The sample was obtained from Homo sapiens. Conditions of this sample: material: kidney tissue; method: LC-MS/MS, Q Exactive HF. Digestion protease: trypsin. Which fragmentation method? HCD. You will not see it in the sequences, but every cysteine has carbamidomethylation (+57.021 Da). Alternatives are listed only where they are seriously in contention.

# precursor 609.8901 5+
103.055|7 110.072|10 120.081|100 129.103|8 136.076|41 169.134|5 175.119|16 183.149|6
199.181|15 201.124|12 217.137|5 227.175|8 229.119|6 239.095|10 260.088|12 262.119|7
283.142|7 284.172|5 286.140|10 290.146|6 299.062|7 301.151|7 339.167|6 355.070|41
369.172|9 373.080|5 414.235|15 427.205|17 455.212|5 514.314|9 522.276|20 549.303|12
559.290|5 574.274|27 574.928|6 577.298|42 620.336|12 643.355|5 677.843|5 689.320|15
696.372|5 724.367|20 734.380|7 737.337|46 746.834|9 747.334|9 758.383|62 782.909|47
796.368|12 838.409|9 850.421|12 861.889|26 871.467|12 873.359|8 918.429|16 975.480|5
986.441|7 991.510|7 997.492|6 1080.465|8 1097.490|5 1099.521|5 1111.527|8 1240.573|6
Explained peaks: y1 at 175.119; y2 at 290.146; y3 at 427.205; y4 at 574.274; y5 at 737.337; y5++ at 369.172; y6 at 850.421; y7 at 997.492; y8 at 1111.527; y9 at 1240.573; y10++ at 689.320; y11++ at 746.834; y12++ at 796.368; y13++ at 861.889; y13+++ at 574.928; y14++ at 918.429; b3 at 301.151; b4 at 414.235; b5 at 577.298; b6 at 724.367; b7 at 838.409; b10 at 1097.490; b3-H2O at 283.142; b5-H2O at 559.290; b10-NH3 at 1080.465; a5 at 549.303; a6 at 696.372; int(LL-CO) at 199.181; int(DL-CO) at 201.124; int(LL) at 227.175; int(DL) at 229.119; int(SGD) at 260.088; int(FN) at 262.119; int(GDL) at 286.140; imm. H at 110.072; imm. F at 120.081; imm. Y at 136.076; y11++ isotope at 747.334
Call: KGDLYFNSGDLLMVDHENFIYFHDR (prob. 0.99)
Modified residues: none | Monoisotopic mass: 3044.4127 Da | Bonds covered: 20 of 24 | Source protein: Long-chain fatty acid transport protein 2 (SLC27A2, O14975) | Organism: Homo sapiens | Observed mass: 3044.414 Da | Stretches of unproven order: K1-D3, S8-D10
Likely also present: RFPLEDIPLDEKEAAQWLHK, charge 4, m/z 609.57; its peaks: y2 at 284.172; b4 at 514.314; b5 at 643.355; b6 at 758.383; b7 at 871.467